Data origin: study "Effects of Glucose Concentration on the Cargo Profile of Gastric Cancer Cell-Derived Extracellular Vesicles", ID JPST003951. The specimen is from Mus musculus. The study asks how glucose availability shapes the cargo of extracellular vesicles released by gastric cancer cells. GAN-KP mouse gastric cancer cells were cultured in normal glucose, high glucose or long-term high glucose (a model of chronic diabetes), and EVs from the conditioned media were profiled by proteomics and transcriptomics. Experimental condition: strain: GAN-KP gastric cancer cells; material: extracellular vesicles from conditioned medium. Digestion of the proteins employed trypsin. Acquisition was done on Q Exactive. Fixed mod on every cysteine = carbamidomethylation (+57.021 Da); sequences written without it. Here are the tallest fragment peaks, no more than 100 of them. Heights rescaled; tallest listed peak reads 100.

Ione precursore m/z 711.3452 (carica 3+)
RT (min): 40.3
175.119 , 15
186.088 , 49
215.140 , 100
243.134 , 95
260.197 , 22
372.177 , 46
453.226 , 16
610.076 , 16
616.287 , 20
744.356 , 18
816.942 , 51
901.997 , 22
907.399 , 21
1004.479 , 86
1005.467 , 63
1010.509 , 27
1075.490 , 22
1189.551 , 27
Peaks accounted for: y(1) 175.119, y(3) 453.226, y(4) 616.287, y(5) 744.356, y(6) 907.399, y(7) 1004.479, y(8) 1075.490, y(9) 1189.551, b(2) 243.134, b(3) 372.177, a(2) 215.140, NA internal 186.088
Call: LEELSDQKNAPYQYMFR
Confidence in the match: 99%
Monoisotopic mass: 2131.0044 Da
Cleavages seen: 10 of 16
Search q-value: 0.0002
Protein match: Inositol 1,4,5-trisphosphate-gated calcium channel ITPR3 (Itpr3, P70227)
Residues: 538-554
Order not shown by the fragments: L1-E2, L4-K8, M15-F16